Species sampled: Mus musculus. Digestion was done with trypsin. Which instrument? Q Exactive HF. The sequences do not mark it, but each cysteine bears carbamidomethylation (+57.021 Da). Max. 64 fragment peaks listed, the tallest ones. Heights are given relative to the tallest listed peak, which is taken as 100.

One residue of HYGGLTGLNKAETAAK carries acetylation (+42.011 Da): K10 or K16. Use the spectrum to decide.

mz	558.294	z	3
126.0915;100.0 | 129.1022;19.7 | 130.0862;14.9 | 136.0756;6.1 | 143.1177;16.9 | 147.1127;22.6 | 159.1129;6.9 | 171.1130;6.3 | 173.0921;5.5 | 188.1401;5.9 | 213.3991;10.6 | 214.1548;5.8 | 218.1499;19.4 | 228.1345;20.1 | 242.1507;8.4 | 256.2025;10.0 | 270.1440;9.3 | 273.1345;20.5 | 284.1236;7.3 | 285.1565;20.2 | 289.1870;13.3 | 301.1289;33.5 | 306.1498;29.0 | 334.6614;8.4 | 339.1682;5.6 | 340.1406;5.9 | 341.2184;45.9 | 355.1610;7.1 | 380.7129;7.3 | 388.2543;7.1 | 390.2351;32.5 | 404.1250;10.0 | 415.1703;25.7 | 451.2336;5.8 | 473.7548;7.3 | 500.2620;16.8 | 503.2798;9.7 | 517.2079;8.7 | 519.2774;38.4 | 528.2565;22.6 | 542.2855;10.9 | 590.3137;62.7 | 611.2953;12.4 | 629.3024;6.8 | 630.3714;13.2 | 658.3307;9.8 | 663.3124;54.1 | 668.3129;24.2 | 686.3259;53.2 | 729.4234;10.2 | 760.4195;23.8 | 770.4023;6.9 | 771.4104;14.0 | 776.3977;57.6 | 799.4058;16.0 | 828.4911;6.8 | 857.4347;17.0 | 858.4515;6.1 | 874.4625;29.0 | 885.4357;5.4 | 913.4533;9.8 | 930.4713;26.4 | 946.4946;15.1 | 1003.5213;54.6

The modification is located at K10, i.e. HYGGLTGLNK[Acetyl]AETAAK. Ion evidence (y4 at 390.2351, y5 at 519.2774 and y6 at 590.3137) fits K10, not K16.

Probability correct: 99%
Assigned peaks:
ion	m/z
imm. K(ac)-NH3	126.0915
y1-H2O	129.1022
y1-NH3	130.0862
imm. Y	136.0756
imm. K(ac)	143.1177
y1	147.1127
int(GL)	171.1130
int(TA)	173.0921
int(K[Acetyl]A-CO)	214.1548
y2	218.1499
int(LN)	228.1345
int(K[Acetyl]A)	242.1507
a2	273.1345
int(NK[Acetyl])	285.1565
y3	289.1870
b2	301.1289
b6-H2O++	306.1498
b7-H2O++	334.6614
b3-H2O	340.1406
y7++	380.7129
y4	390.2351
b4	415.1703
a5	500.2620
y5	519.2774
b5	528.2565
b10++	542.2855
y6	590.3137
b6-H2O	611.2953
b6	629.3024
a7	658.3307
b7-H2O	668.3129
b7	686.3259
y7	760.4195
a8	771.4104
b8	799.4058
y8-NH3	857.4347
y8	874.4625
b9	913.4533